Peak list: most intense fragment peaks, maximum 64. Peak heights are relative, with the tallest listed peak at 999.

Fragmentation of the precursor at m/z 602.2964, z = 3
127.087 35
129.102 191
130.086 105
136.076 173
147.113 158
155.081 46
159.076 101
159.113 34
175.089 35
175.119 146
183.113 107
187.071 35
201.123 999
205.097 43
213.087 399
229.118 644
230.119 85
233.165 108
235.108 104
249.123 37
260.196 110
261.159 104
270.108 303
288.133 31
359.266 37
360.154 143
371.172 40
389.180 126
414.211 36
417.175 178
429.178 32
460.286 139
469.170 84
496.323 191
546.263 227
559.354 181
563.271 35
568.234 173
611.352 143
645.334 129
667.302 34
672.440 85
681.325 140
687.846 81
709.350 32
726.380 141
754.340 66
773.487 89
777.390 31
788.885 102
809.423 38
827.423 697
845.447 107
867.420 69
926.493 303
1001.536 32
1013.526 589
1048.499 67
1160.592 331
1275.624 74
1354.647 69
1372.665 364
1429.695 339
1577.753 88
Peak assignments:
147.113	y1 +K
260.196	y2 +I
359.266	y3 +V
496.323	y4 +H
611.352	y5 +D
726.380	y6 +D
827.423	y7 +T
926.493	y8 +V
1013.526	y9 +S
1160.592	y10 +F
1275.624	y11 +D
1372.665	y12 +P
1429.695	y13 +G
788.885	y14²⁺ +F
229.118	b2 +VE
129.102	y1-H2O
130.086	y1-NH3
709.350	y6-NH3
201.123	a2
127.087	int(GP-CO)
155.081	int(GP)
205.097	int(FG)
213.087	int(PD)
235.108	int(FS)
270.108	int(GPD)
360.154	int(PDF)
417.175	int(FGPD)
469.170	int(TDDH)
Sequences that fit:
#1 VEFGPDFSVTDDHVIK | 99%
Formula: C82H121N19O27
Calculated mass: 1803.8679 Da
Intensity explained: 69%
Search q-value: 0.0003
Source protein: RING-type E3 ubiquitin transferase (NEMVEDRAFT_v1g244505, A7SDG7)
Measured neutral mass: 1803.867 Da

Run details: The sample was obtained from Nematostella vectensis. Peptides were generated by digestion with trypsin. The spectra were recorded on Q Exactive. These are deconvoluted peaks, so an ion of higher charge, the precursor included, can appear at its 1+ m/z.